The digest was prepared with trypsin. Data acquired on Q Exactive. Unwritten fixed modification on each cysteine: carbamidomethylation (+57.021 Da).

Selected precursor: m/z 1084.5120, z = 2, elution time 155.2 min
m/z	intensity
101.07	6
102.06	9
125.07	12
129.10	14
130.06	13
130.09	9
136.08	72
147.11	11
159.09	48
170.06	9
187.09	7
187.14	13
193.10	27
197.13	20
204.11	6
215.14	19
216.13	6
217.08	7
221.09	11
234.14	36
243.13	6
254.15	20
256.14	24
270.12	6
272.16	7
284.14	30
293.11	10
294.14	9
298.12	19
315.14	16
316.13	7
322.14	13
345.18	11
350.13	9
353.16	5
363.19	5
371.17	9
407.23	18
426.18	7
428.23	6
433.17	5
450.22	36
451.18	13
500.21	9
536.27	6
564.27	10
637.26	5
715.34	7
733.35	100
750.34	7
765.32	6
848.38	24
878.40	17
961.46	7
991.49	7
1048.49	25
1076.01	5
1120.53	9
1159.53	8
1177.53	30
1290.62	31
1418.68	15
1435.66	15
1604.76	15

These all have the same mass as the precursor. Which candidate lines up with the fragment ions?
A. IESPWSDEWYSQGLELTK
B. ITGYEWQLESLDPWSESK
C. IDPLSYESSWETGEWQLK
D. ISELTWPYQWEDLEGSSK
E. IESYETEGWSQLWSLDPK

Final answer: B, ITGYEWQLESLDPWSESK. b and y ions matched to peaks: 2 for A, 20 for B, 1 for C, 2 for D and 2 for E.

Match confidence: very high
Marked peaks:
* 733.35 = y6
* 136.08 = imm(Y)
* 159.09 = imm(W)
* 234.14 = y2
* 450.22 = y4
* 1290.62 = y11
* 1177.53 = y10
* 284.14 = int. PW
* 193.10 = int. GY-CO
* 1048.49 = y9
* 848.38 = y7
* 256.14 = int. PW-CO
* 197.13 = b2-H2O
* 254.15 = b3-H2O
* 298.12 = int. EW-H2O
* 215.14 = b2
* 878.40 = b7
* 315.14 = int. WQ
* 1604.76 = y13
* 1418.68 = y12
* 1435.66 = b12
* 129.10 = y1-H2O
* 322.14 = int. TGY
* 451.18 = int. TGYE
* 187.14 = a2
* 221.09 = int. GY
* 345.18 = y3-H2O
* 147.11 = y1
* 293.11 = int. YE
* 564.27 = b5
* 500.21 = int. PWSE
* 350.13 = int. GYE
* 102.06 = imm(E)
* 130.09 = y1-NH3
* 371.17 = int. PWS
* 1120.53 = b9
* 1159.53 = y10-H2O
* 961.46 = y8
* 715.34 = y6-H2O
* 272.16 = b3
* 750.34 = b6
* 991.49 = b8
* 217.08 = int. ES
* 316.13 = int. EW
* 216.13 = y2-H2O
* 536.27 = a5
* 101.07 = imm(Q)
* 428.23 = int. WQL
* 243.13 = int. LE
* 1076.01 = precursor-NH3++
* 353.16 = int. PWS-H2O
* 363.19 = y3